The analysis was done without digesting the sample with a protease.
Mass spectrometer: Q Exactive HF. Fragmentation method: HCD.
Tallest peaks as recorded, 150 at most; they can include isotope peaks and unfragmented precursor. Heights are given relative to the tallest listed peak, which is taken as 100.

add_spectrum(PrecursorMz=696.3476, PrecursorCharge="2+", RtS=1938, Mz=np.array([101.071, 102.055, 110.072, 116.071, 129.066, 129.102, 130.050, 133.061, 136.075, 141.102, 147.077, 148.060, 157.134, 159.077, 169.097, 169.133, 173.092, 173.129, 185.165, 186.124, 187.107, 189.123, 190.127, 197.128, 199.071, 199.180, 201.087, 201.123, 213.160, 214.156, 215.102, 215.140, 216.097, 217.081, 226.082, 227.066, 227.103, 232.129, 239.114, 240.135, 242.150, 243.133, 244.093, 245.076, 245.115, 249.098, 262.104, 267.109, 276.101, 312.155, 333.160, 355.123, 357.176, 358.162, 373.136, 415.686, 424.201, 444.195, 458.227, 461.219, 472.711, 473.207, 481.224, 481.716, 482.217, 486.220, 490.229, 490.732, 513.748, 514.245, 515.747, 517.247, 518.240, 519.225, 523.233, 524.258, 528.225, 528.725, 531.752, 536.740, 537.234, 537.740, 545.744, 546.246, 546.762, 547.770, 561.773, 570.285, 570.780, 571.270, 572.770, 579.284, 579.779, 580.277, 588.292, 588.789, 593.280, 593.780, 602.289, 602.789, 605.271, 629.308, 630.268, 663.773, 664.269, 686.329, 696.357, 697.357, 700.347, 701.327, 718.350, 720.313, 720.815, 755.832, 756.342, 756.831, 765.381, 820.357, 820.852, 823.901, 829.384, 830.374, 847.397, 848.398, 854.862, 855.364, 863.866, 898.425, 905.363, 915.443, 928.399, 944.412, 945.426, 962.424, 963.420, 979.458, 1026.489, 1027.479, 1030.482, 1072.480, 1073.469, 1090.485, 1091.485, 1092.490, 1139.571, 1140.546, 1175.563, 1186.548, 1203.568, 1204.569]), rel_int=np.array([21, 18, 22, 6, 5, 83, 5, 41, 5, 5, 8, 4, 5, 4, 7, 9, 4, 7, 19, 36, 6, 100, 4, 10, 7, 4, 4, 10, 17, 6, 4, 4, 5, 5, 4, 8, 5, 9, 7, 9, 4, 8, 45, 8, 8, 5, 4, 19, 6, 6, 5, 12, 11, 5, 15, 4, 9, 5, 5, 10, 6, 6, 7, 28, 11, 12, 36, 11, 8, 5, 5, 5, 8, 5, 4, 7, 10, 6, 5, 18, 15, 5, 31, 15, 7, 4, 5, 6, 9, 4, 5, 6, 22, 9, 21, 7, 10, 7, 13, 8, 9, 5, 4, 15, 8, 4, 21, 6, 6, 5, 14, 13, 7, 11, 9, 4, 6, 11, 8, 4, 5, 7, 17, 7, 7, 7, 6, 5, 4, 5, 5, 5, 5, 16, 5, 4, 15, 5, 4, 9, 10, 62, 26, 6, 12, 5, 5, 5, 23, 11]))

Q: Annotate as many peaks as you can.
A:
m/z 101.071: imm. Q
m/z 102.055: imm. E
m/z 169.097: b2-17
m/z 186.124: b2
m/z 189.123: y2
m/z 190.127: y2 M+1
m/z 333.160: b3
m/z 355.123: internal EDQ-18
m/z 357.176: internal DQI
m/z 358.162: internal LED
m/z 373.136: internal EDQ
m/z 415.686: b8-17^2
m/z 424.201: b8^2
m/z 444.195: b4-17
m/z 461.219: b4
m/z 472.711: b9-18^2
m/z 473.207: b9-17^2
m/z 481.716: b9^2
m/z 482.217: b9^2 M+1
m/z 486.220: internal LEDQ
m/z 518.240: b5
m/z 536.740: b10-18^2
m/z 537.234: b10-17^2
m/z 537.740: b10-17^2 M+1
m/z 545.744: b10^2
m/z 546.246: b10^2 M+1
m/z 593.280: b11-18^2
m/z 593.780: b11-18^2 M+1
m/z 602.289: b11^2
m/z 602.789: b11^2 M+1
m/z 605.271: b6
m/z 700.347: b7-18
m/z 701.327: b7-17
m/z 718.350: b7
m/z 829.384: b8-18
m/z 830.374: b8-17
m/z 847.397: b8
m/z 848.398: b8 M+1
m/z 898.425: b9-64
m/z 944.412: b9-18
m/z 962.424: b9
m/z 963.420: b9 M+1
m/z 1026.489: b10-64
m/z 1072.480: b10-18
m/z 1090.485: b10
m/z 1091.485: b10 M+1
m/z 1092.490: b10 M+2
m/z 1139.571: b11-64
m/z 1186.548: b11-17
m/z 1203.568: b11
m/z 1204.569: b11 M+1

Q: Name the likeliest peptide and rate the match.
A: GKM(+15.99)QGSLEDQIVA
Estimated probability: 0.99

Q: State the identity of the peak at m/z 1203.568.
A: The ion b11 gives the peak at m/z 1203.568; it corresponds to the first 11 residues (GKMQGSLEDQI), charge 1+.

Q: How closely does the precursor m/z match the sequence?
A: m/z (calc) = 696.3454; error = +3.2 ppm.